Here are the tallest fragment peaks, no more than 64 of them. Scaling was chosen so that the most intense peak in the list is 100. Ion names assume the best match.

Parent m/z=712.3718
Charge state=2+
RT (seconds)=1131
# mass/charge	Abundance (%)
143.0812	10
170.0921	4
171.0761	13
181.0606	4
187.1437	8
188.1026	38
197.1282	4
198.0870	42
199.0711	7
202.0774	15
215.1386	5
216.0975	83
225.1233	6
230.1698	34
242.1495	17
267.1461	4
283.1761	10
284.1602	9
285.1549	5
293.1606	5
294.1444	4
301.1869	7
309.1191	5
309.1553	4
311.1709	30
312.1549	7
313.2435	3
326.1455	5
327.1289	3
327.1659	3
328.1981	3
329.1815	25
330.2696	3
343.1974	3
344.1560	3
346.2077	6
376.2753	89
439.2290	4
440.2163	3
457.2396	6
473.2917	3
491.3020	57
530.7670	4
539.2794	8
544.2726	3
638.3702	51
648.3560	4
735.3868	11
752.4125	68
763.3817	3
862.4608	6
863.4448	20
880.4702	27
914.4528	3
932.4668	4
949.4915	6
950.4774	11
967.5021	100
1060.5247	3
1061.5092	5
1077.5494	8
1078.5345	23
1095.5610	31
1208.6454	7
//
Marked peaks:
int(TL-CO): 187.1437
a2: 188.1026
int(TL-H2O): 197.1282
b2-H2O: 198.0870
b2-NH3: 199.0711
int(TL): 215.1386
b2: 216.0975
intact tag: 230.1698
int(LQ): 242.1495
a3: 301.1869
b3-H2O: 311.1709
b3-NH3: 312.1549
int(QSQ-H2O): 326.1455
b3: 329.1815
int(TLQ): 343.1974
int(QSQ): 344.1560
y1: 376.2753
b4-H2O: 439.2290
b4-NH3: 440.2163
b4: 457.2396
y2-H2O: 473.2917
y2: 491.3020
y7-H2O²⁺: 539.2794
b5: 544.2726
y3: 638.3702
y4-NH3: 735.3868
y4: 752.4125
y5-H2O: 862.4608
y5-NH3: 863.4448
y5: 880.4702
y6-H2O: 949.4915
y6-NH3: 950.4774
y6: 967.5021
y7-H2O: 1077.5494
y7-NH3: 1078.5345
y7: 1095.5610
y8: 1208.6454
Ranked matches:
  NTLQSQNFDK(+229.16) | 0.99
Elemental formula: C58[13C]4H99N16[15N]O21
Monoisotopic mass: 1422.7306 Da
Bonds covered: 8 of 9
Protein match: non-specific protein-tyrosine kinase (EU348_12755, A0A411DNQ4)
Position in protein: 369-378
Order not shown by the fragments: N1-T2

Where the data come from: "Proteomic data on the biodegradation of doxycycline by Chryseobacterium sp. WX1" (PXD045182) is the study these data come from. Sample origin: Chryseobacterium sp. P567. Recorded for this sample: strain: WX1; material: cells; time: 24 h; medium: doxycycline degradation medium. Digested with trypsin. Setup: Orbitrap Exploris 480, HCD.